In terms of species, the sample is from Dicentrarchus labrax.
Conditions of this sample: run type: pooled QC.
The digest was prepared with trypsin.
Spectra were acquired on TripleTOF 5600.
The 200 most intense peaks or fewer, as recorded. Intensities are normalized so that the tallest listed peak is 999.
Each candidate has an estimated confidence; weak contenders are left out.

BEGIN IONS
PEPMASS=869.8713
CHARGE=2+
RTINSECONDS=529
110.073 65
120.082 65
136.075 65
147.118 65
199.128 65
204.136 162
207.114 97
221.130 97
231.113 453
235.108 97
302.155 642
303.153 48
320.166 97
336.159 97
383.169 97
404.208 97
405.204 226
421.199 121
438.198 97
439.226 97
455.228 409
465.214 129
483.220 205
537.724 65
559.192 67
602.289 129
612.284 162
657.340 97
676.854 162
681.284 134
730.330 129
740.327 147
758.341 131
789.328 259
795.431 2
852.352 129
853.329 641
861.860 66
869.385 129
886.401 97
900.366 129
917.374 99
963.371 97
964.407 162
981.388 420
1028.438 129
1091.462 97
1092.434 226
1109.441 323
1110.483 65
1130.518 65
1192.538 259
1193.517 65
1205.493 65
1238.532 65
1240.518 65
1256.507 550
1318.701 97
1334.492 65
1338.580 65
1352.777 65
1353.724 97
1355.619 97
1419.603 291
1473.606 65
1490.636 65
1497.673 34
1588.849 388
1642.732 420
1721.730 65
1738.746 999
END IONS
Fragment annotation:
m/z 204.136: y2 +GK
m/z 405.204: y4 +SN
m/z 681.284: y6 +M(+15.99)E
m/z 853.329: y8 +GD
m/z 981.388: y9 +Q
m/z 1109.441: y10 +Q
m/z 1256.507: y11 +F
m/z 1419.603: y12 +Y
m/z 1490.636: y13 +A
m/z 320.166: b3 +FTA
m/z 483.220: b4 +Y
m/z 758.341: b6 +FQ
m/z 886.401: b7 +Q
m/z 1205.493: b10 +GDM(+15.99)
m/z 789.328: y8-CH4SO
m/z 963.371: y9-H2O
m/z 1091.462: y10-H2O
m/z 1092.434: y10-NH3
m/z 1238.532: y11-H2O
m/z 1473.606: y13-NH3
m/z 231.113: b2-H2O
m/z 302.155: b3-H2O
m/z 465.214: b4-H2O
m/z 612.284: b5-H2O
m/z 740.327: b6-H2O
m/z 221.130: a2
m/z 455.228: a4
m/z 235.108: internal-AY
m/z 120.082: F immonium
m/z 136.075: Y immonium
Best candidate: FTAYFQQGDM(+15.99)ESNGK
ID confidence: very high, 99%
Error: -1.4 ppm | Explained intensity: 55% | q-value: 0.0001 | Stretches of unproven order: F1-T2, G8-D9, S12-N13, G14-K15